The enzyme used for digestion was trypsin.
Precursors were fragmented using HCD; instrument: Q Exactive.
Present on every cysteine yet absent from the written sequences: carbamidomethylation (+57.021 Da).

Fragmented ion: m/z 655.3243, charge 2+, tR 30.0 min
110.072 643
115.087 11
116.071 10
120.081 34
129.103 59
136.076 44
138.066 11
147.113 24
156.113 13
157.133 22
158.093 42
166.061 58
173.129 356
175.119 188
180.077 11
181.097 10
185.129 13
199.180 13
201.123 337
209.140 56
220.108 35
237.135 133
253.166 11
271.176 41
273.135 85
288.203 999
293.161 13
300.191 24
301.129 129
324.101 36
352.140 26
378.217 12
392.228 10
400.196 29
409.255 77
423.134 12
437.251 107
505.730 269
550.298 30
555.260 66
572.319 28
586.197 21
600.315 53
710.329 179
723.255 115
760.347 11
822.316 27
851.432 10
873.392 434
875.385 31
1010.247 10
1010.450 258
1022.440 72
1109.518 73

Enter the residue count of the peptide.
10 residues in total.

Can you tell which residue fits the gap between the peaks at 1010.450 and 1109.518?
The observed gap, 99.068, agrees with the residue mass of valine (V), 99.068.

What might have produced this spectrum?
SLVHYCFDLR
Reliability: 0.99

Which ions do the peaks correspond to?
175.12 -> y1 | 288.20 -> y2 | 550.30 -> y4 | 710.33 -> y5 | 873.39 -> y6 | 1010.45 -> y7 | 505.73 -> y7 2+ | 1109.52 -> y8 | 555.26 -> y8 2+ | 201.12 -> b2 | 300.19 -> b3 | 437.25 -> b4 | 600.32 -> b5 | 760.35 -> b6 | 1022.44 -> b8 | 158.09 -> y1-NH3 | 271.18 -> y2-NH3 | 173.13 -> a2 | 409.26 -> a4 | 572.32 -> a5 | 209.14 -> int. VH-CO | 237.14 -> int. VH | 273.14 -> int. HY-CO | 301.13 -> int. HY | 324.10 -> int. YC | 400.20 -> int. VHY | 423.13 -> int. CFD | 586.20 -> int. YCFD | 110.07 -> immonium H | 120.08 -> immonium F | 136.08 -> immonium Y

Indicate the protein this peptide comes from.
Replication factor C subunit 1 (RFC1, P35251), residues 762 to 771.